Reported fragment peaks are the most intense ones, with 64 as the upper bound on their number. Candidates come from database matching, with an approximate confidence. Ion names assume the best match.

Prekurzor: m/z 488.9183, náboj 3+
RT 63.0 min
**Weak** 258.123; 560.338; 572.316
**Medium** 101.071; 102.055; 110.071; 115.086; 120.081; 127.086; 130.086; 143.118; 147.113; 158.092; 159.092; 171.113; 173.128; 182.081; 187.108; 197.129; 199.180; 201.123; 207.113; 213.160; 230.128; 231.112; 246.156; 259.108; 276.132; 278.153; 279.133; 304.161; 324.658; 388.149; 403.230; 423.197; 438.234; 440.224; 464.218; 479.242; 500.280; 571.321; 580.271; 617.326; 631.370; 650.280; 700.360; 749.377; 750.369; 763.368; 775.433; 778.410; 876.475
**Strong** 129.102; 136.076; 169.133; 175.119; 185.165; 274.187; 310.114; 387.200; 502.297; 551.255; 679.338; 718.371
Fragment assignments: y(6) = 718.371, b(5) = 551.255, y(1) = 175.119, y(4) = 502.297, y(2) = 274.187, b(3) = 310.114, y(6)-H2O = 700.360, imm. H = 110.071, y(5) = 617.326, b(4) = 423.197, y(3) = 403.230, imm. E = 102.055, b(5) 2+ = 276.132, y(1)-NH3 = 158.092, imm. Q = 101.071, b(6) 2+ = 324.658
Leading candidate: DGHIQPVTDVEVR
Match probability: 0.99
Modified residues: none | Error: -2.6 ppm | Bond coverage: 10 of 12 | Source protein: RCC1-like domain-containing protein (DPMN_157672, A0A9D4EIG8) | Stretches of unproven order: D1-H3

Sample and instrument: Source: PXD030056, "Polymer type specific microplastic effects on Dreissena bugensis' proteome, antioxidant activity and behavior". Sample: Dreissena rostriformis bugensis. Sample conditions: material: digestive gland. The protein sample was treated with trypsin for digestion. Recorded on Q Exactive HF-X.